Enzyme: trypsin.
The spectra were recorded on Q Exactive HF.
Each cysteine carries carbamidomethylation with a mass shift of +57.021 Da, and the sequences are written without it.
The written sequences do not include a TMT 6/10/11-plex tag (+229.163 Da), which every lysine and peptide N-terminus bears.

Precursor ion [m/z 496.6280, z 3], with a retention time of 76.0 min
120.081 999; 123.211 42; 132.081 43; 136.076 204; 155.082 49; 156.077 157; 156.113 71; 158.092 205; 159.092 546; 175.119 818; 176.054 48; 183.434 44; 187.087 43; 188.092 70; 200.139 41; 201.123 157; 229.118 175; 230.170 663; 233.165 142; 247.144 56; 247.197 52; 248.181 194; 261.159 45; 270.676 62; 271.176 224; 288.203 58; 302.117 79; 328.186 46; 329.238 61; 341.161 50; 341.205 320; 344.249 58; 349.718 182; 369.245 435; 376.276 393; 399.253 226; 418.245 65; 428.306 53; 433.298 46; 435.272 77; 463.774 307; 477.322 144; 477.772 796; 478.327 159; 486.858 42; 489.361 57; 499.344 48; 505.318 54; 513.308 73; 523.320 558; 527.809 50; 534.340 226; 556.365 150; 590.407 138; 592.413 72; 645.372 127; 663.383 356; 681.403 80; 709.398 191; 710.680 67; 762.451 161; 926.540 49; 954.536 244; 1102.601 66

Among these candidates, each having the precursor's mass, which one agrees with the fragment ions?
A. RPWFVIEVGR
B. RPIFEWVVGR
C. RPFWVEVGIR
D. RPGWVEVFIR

D, which is RPGWVEVFIR.

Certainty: high, 99%
Identified fragments:
ion	m/z
immonium F	120.081
PG internal	155.082
y(1)-NH3	158.092
immonium W	159.092
y(1)	175.119
VE-CO internal	201.123
VE internal	229.118
tag ion	230.170
FI-CO internal	233.165
VF internal	247.144
FI internal	261.159
b(3)^2	270.676
y(2)-NH3	271.176
y(2)	288.203
VEV internal	328.186
PGW internal	341.161
y(3)-NH3	418.245
y(3)	435.272
b(6)^2	477.772
b(3)-NH3	523.320
y(4)	534.340
y(5)-H2O	645.372
y(5)	663.383
b(4)-NH3	709.398
y(6)	762.451
a(6)	926.540
b(6)	954.536
y(9)	1102.601